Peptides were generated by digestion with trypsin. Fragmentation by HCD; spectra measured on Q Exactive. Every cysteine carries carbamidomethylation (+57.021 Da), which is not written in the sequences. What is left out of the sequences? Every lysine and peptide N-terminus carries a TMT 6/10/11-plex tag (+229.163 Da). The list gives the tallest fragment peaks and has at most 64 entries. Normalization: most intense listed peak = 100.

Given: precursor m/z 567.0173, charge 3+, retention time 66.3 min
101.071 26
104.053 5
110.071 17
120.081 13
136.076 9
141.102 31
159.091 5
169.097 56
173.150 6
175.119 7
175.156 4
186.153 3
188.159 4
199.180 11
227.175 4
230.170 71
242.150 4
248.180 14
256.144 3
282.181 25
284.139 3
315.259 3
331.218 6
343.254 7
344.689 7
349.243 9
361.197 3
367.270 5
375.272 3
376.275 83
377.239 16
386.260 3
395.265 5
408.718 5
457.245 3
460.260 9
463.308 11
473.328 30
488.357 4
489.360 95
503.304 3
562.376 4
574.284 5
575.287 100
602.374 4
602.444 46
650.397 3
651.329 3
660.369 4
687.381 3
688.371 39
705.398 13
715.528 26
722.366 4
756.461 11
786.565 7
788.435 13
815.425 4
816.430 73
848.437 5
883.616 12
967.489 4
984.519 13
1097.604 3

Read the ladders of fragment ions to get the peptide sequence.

Given a precursor m/z of 567.0173 and a charge of 3+, the neutral mass equals 1698.030 Da.

y series | from C-terminus | start H2O + H+ (19.018):
y1 376.275: +357.257 = K(+229.16)
y2 489.360: +113.085 = L/I
y3 602.444: +113.084 = L/I
y4 715.528: +113.084 = L/I
y5 786.565: +71.037 = A
y6 883.616: +97.051 = P
Interval from the last y ion to the full peptide (MH+): 815.42 = residues not identified by this step

b series, read from the N-terminus, starting from a proton (1.007):
b1 331.218: +330.211 = T with the terminal +229.16
b2 460.260: +129.042 = E
b3 575.287: +115.027 = D
b4 688.371: +113.084 = L/I
b5 816.430: +128.059 = Q
b7 984.519: +168.089 = a gap, perhaps A + P
b8 1097.604: +113.085 = L/I
What is left from the last b ion to MH+ less water: 583.42 = residues not identified by this step

The match is the peptide TEDLQPALIIK. Its calculated mass is 1698.033 Da. Note that the steps do not separate L from I.

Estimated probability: 99%
Peak assignments: b3 = 575.287, y2 = 489.360, y1 = 376.275, b5 = 816.430, cleaved tag = 230.170, internal PA = 169.097, y3 = 602.444, b4 = 688.371, internal PA-CO = 141.102, imm Q = 101.071, y4 = 715.528, internal PAL = 282.181, a5 = 788.435, b7 = 984.519, y6 = 883.616, internal LI-CO = 199.180, b2 = 460.260, y5 = 786.565, b1 = 331.218, internal PALI = 395.265, internal LI = 227.175, b7-NH3 = 967.489, internal LQ = 242.150, b8 = 1097.604